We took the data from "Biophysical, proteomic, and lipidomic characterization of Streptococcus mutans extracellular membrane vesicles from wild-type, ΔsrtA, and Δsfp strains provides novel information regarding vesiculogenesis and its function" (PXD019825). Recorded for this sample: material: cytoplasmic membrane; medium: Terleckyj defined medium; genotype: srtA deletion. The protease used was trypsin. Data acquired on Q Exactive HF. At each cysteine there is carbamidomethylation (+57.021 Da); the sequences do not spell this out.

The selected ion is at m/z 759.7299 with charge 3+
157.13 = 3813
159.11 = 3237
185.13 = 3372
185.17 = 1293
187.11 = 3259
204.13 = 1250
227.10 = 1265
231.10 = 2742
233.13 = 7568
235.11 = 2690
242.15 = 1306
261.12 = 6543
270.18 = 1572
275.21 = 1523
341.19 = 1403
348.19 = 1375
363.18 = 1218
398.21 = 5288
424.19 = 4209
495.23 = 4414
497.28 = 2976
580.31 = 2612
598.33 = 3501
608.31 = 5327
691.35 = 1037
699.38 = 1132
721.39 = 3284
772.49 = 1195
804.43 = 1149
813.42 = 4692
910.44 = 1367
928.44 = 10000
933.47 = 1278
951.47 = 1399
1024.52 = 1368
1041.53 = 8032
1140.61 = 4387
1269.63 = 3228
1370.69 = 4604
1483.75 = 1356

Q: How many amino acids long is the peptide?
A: 21 residues long.

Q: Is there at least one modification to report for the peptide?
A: No, nothing to report.

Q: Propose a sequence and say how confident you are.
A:
* VSPYYALLTEVLDNTTVGHGK, probability 0.99

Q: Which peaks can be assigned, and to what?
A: 157.13 [internal AL-CO]; 159.11 [a_2]; 185.13 [internal AL]; 187.11 [b_2]; 204.13 [y_2]; 231.10 [internal TE]; 233.13 [internal PY-CO]; 235.11 [internal YA]; 261.12 [internal PY]; 341.19 [y_3]; 348.19 [internal YAL]; 398.21 [y_4]; 424.19 [internal PYY]; 495.23 [internal PYYA]; 497.28 [y_5]; 580.31 [y_6-H2O]; 598.33 [y_6]; 608.31 [internal PYYAL]; 699.38 [y_7]; 721.39 [internal PYYALL]; 813.42 [y_8]; 910.44 [y_9-H2O]; 928.44 [y_9]; 1041.53 [y_10]; 1140.61 [y_11]; 1269.63 [y_12]; 1370.69 [y_13]

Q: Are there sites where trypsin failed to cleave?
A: No site was missed.